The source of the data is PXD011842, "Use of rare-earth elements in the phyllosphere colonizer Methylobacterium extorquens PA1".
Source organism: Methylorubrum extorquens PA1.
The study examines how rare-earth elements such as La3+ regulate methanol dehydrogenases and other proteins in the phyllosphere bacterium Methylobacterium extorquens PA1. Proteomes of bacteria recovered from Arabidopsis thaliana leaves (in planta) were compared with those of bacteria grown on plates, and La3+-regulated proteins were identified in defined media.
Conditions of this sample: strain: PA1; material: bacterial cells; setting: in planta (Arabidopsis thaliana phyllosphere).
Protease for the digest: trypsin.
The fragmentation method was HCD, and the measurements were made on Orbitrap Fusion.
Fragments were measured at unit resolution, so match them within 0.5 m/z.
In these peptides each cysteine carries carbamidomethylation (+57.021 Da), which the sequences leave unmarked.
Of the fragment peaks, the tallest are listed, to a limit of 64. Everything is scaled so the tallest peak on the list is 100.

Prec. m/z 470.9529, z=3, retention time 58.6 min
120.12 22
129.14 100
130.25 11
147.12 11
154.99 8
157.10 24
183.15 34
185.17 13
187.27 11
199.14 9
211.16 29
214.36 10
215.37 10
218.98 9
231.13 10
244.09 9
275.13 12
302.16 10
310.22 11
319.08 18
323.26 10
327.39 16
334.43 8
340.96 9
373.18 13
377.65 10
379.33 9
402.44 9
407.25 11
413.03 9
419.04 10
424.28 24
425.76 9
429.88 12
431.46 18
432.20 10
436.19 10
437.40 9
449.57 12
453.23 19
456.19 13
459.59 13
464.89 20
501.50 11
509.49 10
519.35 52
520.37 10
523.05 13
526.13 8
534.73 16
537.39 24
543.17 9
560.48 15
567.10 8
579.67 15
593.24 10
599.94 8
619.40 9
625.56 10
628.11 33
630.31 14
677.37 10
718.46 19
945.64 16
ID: GVPLVNIAQPFKK - near certain
Modifications: none
Formula: C67H111N17O16
Monoisotopic mass: 1409.8395 Da
Precursor mass error: -1.8 ppm
Matched intensity: 35%
Bonds covered: 9 of 12
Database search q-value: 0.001
Peak assignments:
120.12 22 imm(F)
129.14 100 a2 or y1-H2O
130.25 11 n/a
147.12 11 y1
154.99 8 n/a
157.10 24 b2
183.15 34 n/a
185.17 13 n/a
187.27 11 n/a
199.14 9 n/a
211.16 29 n/a
214.36 10 n/a
215.37 10 n/a
218.98 9 n/a
231.13 10 n/a
244.09 9 n/a
275.13 12 y2
302.16 10 n/a
310.22 11 n/a
319.08 18 n/a
323.26 10 n/a
327.39 16 n/a
334.43 8 n/a
340.96 9 n/a
373.18 13 n/a
377.65 10 n/a
379.33 9 n/a
402.44 9 n/a
407.25 11 n/a
413.03 9 n/a
419.04 10 n/a
424.28 24 n/a
425.76 9 n/a
429.88 12 n/a
431.46 18 n/a
432.20 10 n/a
436.19 10 n/a
437.40 9 n/a
449.57 12 n/a
453.23 19 n/a
456.19 13 n/a
459.59 13 n/a
464.89 20 n/a
501.50 11 n/a
509.49 10 n/a
519.35 52 y4
520.37 10 y4 13C
523.05 13 y9++
526.13 8 n/a
534.73 16 n/a
537.39 24 n/a
543.17 9 n/a
560.48 15 n/a
567.10 8 n/a
579.67 15 y10++
593.24 10 n/a
599.94 8 n/a
619.40 9 n/a
625.56 10 n/a
628.11 33 y11++
630.31 14 n/a
677.37 10 y12++
718.46 19 y6
945.64 16 y8